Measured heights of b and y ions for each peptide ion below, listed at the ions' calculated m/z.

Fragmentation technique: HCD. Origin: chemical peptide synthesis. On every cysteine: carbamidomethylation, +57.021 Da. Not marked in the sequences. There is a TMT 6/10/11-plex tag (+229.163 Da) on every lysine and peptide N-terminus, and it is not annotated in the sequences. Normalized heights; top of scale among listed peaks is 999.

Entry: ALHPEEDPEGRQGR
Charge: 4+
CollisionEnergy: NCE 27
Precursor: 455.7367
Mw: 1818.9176
mass_to_charge: [400.212,423.865,511.261,287.164,551.350,414.291,635.295,276.179,522.247,586.768,389.226,453.748,624.309,301.207,457.726]
RelativeIntensity: [999,649,330,280,180,150,90,70,70,60,40,30,30,20,20]
annotation: ["y7^2+","y11^3+","b7^2+","y5^2+","b3","b2","y11^2+","b3^2+","y9^2+","y10^2+","b5^2+","b6^2+","b9^2+","b1","y8^2+"]

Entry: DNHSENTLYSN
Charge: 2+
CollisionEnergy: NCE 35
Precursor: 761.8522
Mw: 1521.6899
mass_to_charge: [514.236,463.712,406.690,596.299,570.778,345.197,812.374,459.240,683.331,220.093,926.417,383.156,1027.464,1140.548,133.061,652.309,927.405]
RelativeIntensity: [999,843,333,200,155,111,111,89,89,67,67,44,44,44,22,22,22]
annotation: ["b7^2+","b6^2+","b5^2+","b3","b8^2+","b1","b5","b2","b4","y2","b6","y3","b7","b8","y1","b9^2+","y8"]

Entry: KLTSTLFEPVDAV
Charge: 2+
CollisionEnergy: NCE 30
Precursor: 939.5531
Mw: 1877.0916
mass_to_charge: [689.921,500.271,625.400,845.495,551.865,1378.835,738.447,787.982,1102.724,1249.792,881.014,587.428,989.640,304.150,700.512,629.314,801.560,189.123,888.592,118.086,403.219]
RelativeIntensity: [999,430,340,340,320,280,270,130,110,110,100,60,50,40,40,30,30,20,20,10,10]
annotation: ["b8^2+","y5","b7^2+","b11^2+","b6^2+","b8","b9^2+","b10^2+","b6","b7","b12^2+","b1","b5","y3","b2","y6","b3","y2","b4","y1","y4"]

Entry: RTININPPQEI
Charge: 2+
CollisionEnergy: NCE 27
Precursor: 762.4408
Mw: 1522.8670
mass_to_charge: [583.309,941.573,696.893,519.817,632.372,471.290,827.530,486.256,568.343,1038.626,600.403,714.446,386.271,1263.737,132.102]
RelativeIntensity: [999,699,639,260,260,140,110,90,60,40,30,30,20,20,10]
annotation: ["y5","b6","b10^2+","b7^2+","b9^2+","b6^2+","b5","y4","b8^2+","b7","b3","b4","b1","b9","y1"]

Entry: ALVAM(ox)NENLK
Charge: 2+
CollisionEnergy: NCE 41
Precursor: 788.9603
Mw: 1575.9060
mass_to_charge: [414.291,301.207,513.360,376.276,584.397,489.360,603.403,846.488,732.445,731.432,974.518,845.475]
RelativeIntensity: [999,919,609,460,420,200,190,130,90,20,20,10]
annotation: ["b2","b1","b3","y1","b4","y2","y3","y5","y4","b5","b7","b6"]

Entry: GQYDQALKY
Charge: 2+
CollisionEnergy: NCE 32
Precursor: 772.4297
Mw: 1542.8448
mass_to_charge: [693.341,681.893,851.519,539.339,892.436,821.399,1005.520,415.250,652.423,723.460,966.546,1129.609,578.314,287.192,1257.668]
RelativeIntensity: [999,579,509,340,340,290,280,230,220,200,170,140,130,120,50]
annotation: ["b4","b8^2+","y5","y2","b6","b5","b7","b2","y3","y4","y6","y7","b3","b1","y8"]

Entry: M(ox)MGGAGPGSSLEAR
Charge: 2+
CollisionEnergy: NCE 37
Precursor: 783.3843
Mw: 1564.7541
mass_to_charge: [246.156,175.119,1058.522,873.442,750.348,816.421,1001.501,1189.563,693.326,575.315,944.480,375.199,488.283,662.347,377.206,508.246,622.289,1078.486,1320.613,565.268,719.368,904.422,991.454,1191.570,1391.650,408.714]
RelativeIntensity: [999,589,509,340,240,220,170,160,150,140,140,70,70,70,60,60,60,60,50,30,30,30,30,30,30,20]
annotation: ["y2","y1","y12","y9","b6","y8","y11","y13","b5","y5","y10","y3","y4","y6","b1","b2","b4","b10","b12","b3","y7","b8","b9","b11","b13","y8^2+"]

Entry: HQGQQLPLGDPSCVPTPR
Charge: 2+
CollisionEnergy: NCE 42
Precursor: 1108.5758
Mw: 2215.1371
mass_to_charge: [913.456,367.229,808.426,680.368,495.288,569.341,921.510,272.172,470.272,552.309,175.119,1303.696,1408.725]
RelativeIntensity: [999,390,280,230,220,160,130,120,120,100,90,40,30]
annotation: ["y8","b1","b5","b4","b2","y5","b6","y2","y4","b3","y1","b10","y13"]

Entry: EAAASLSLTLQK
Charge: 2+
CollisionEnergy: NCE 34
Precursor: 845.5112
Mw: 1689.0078
mass_to_charge: [376.276,918.582,501.287,430.250,359.213,659.356,572.324,504.334,772.440,718.466,972.556,1331.810,859.472,1189.735,617.418,1031.666,1314.747,831.550,1186.688,1073.604]
RelativeIntensity: [999,500,460,440,420,400,380,360,330,310,270,270,260,210,190,190,180,170,150,120]
annotation: ["y1","y6","b3","b2","b1","b5","b4","y2","b6","y4","b8","y11","b7","y9","y3","y7","b11","y5","b10","b9"]